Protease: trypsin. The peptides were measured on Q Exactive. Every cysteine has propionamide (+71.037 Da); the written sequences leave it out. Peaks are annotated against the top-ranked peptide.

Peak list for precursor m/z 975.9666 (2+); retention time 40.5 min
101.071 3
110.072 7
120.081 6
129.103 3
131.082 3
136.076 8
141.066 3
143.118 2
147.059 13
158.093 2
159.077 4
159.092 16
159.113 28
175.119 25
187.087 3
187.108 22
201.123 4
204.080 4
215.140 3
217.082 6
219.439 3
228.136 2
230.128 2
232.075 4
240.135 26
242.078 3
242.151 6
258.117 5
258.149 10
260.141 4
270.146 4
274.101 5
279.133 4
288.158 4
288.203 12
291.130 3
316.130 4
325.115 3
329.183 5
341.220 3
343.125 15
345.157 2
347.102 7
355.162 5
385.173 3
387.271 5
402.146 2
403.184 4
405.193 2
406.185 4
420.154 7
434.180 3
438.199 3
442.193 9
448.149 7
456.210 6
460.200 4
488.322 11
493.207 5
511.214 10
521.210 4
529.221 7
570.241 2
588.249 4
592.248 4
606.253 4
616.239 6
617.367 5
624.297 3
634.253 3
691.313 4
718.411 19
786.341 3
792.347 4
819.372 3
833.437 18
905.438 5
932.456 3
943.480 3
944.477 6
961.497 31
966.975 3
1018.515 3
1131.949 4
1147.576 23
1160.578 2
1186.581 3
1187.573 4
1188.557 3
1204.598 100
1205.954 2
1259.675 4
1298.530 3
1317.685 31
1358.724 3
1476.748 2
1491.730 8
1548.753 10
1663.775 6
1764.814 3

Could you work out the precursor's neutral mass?
From (m/z − 1.00728) × 2 we get 1949.919 Da.

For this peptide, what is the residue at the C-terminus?
R, that is, arginine.

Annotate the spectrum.
ion	m/z
y1	175.119
y2	288.203
y3	387.271
y4	488.322
y5	617.367
y6	718.411
y7	833.437
y8	961.497
y9	1147.576
y10	1204.598
y11	1317.685
y12	1491.730
y13	1548.753
y14	1663.775
y15	1764.814
y16^2	932.456
b2	187.108
b3	288.158
b4	403.184
b5	460.200
b6	634.253
y1-NH3	158.093
y8-H2O	943.480
y8-NH3	944.477
y10-H2O	1186.581
y10-NH3	1187.573
b3-H2O	270.146
b4-H2O	385.173
b5-H2O	442.193
b6-H2O	616.239
b8-H2O	786.341
a2	159.113
a6	606.253
int VT	201.123
int GC-CO	204.080
int TD	217.082
int GC	232.075
int GCI	345.157
int DGC	347.102
int TDGC	448.149
imm Q	101.071
imm W	159.092

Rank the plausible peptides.
1. SVTDGCIGWQDTETVLR, 99%